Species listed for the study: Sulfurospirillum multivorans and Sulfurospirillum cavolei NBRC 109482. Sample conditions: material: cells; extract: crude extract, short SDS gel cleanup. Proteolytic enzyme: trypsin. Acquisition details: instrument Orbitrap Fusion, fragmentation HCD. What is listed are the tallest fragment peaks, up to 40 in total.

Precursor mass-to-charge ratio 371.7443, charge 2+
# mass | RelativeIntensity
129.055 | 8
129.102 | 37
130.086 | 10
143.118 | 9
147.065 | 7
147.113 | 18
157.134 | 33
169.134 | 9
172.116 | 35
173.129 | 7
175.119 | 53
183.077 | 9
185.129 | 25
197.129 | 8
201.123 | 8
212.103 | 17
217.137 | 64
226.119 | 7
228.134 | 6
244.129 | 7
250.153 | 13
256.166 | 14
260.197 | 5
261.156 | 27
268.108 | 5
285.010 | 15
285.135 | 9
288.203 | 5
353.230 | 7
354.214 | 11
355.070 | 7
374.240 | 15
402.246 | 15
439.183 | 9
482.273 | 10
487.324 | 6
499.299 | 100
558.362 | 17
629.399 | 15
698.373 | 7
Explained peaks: {"129.102": "y1-H2O", "130.086": "y1-NH3", "147.113": "y1", "157.134": "a2", "185.129": "b2", "244.129": "y2-NH3", "256.166": "b3", "261.156": "y2", "374.240": "y3", "487.324": "y4", "558.362": "y5", "629.399": "y6"}
Interpretation: LAALLNK (prob. 99%)
Modifications: none; Molecular formula: C34H63N9O9; Precursor mass error: -1.1 ppm; Explained intensity: 33%; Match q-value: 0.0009; Protein match: Rotamase_2 superfamily protein (SMUL_3160, A0AA86AP65); Position in protein: 206-212; Order not fixed by the main ion series: none